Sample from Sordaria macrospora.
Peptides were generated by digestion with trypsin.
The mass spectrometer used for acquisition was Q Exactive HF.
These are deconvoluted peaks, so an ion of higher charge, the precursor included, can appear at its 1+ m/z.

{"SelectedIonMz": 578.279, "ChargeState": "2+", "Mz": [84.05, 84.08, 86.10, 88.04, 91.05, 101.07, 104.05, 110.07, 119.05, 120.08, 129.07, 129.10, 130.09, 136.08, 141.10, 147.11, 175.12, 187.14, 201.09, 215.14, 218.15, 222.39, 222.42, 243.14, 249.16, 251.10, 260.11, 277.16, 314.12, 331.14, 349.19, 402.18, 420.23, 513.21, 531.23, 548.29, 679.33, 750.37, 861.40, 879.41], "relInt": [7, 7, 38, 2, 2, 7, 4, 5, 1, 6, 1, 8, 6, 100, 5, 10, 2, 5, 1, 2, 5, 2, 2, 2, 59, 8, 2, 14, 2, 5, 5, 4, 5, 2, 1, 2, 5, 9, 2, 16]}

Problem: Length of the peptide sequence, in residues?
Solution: 10 residues long.

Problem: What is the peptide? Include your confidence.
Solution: YLEAMQAMAK
Reliability: very strong

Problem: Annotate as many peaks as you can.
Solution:
  84.05 imm. E-H2O
  84.08 imm. K-NH3
  86.10 imm. L/I
  101.07 imm. Q
  104.05 imm. M
  129.10 y1-H2O
  130.09 y1-NH3
  136.08 imm. Y
  147.11 y1
  201.09 internal EA
  215.14 internal LE-CO
  218.15 y2
  243.14 internal LE
  249.16 a2
  260.11 internal MQ
  277.16 b2
  331.14 internal AMQ
  349.19 y3
  420.23 y4
  548.29 y5
  679.33 y6
  750.37 y7
  861.40 y8-H2O
  879.41 y8

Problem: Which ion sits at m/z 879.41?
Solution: m/z: 879.41 | Ion: y8 | Description: the last 8 residues (EAMQAMAK), charge 1+

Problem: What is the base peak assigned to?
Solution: The signal at m/z 136.08 corresponds to imm. Y, namely the immonium ion of tyrosine.